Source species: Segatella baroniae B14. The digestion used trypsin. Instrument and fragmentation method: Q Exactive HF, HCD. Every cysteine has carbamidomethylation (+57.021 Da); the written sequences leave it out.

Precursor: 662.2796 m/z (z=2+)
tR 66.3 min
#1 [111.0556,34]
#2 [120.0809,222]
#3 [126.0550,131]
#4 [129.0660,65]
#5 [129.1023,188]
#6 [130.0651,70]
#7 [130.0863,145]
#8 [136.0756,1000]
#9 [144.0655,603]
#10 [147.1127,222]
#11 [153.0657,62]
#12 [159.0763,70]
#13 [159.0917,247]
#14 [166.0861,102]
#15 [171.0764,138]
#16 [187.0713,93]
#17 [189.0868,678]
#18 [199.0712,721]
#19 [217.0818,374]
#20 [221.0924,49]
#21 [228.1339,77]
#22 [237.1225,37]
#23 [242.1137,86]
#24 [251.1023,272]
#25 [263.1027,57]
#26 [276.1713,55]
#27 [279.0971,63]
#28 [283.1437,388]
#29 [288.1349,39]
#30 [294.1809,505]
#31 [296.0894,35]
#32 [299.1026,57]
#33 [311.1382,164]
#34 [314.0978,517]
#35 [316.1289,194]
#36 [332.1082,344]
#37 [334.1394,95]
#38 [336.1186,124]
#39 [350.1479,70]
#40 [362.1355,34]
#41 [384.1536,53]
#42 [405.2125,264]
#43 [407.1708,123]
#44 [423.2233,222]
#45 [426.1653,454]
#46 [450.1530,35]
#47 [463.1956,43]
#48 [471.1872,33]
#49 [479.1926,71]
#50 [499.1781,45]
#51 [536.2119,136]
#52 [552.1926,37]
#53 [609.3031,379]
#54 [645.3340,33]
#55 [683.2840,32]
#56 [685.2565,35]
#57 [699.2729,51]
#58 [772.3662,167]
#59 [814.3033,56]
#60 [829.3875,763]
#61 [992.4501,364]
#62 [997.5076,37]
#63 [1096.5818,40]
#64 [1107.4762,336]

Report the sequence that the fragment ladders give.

In neutral form, the 2+ precursor at m/z 662.2796 has a mass of 1322.545 Da.

y ladder, read from the C-terminal end, beginning with water plus a proton (19.018):
y1 147.1127: +128.0949 = K
y2 294.1809: +147.0682 = F
y3 423.2233: +129.0424 = E
y4 609.3031: +186.0798 = W
y5 772.3662: +163.0631 = Y
y6 829.3875: +57.0213 = G
y7 992.4501: +163.0626 = Y
y8 1107.4762: +115.0261 = D
From the end of the y ladder to the whole peptide (MH+): 216.08 = perhaps D + T, or E + S (order unknown)

Stepping through the b ions from the N-terminus, beginning from a proton (1.007):
b2 217.0818: +216.0745 = perhaps D + T, or E + S (order unknown)
b3 332.1082: +115.0264 = D
b5 552.1926: +220.0844 = perhaps G + Y (order unknown)

From these steps alone: [216.0745 Da]DYGYWEFK.

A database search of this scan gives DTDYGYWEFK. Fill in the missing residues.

216.0745 Da is DT, whose residues add up to 216.075.
The whole peptide comes to 1322.546 Da, against 1322.545 measured.

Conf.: 0.99
Marked peaks:
147.1127 y1
294.1809 y2
423.2233 y3
609.3031 y4
772.3662 y5
829.3875 y6
992.4501 y7
1107.4762 y8
217.0818 b2
332.1082 b3
552.1926 b5
129.1023 y1-H2O
130.0863 y1-NH3
276.1713 y2-H2O
405.2125 y3-H2O
199.0712 b2-H2O
314.0978 b3-H2O
189.0868 a2
221.0924 int YG
251.1023 int DY-CO
279.0971 int DY
288.1349 int WE-CO
316.1289 int WE
336.1186 int DYG
350.1479 int YW
384.1536 int YGY
407.1708 int GYW
463.1956 int WEF
479.1926 int YWE
499.1781 int DYGY
536.2119 int GYWE
120.0809 Imm-F
136.0756 Imm-Y
159.0917 Imm-W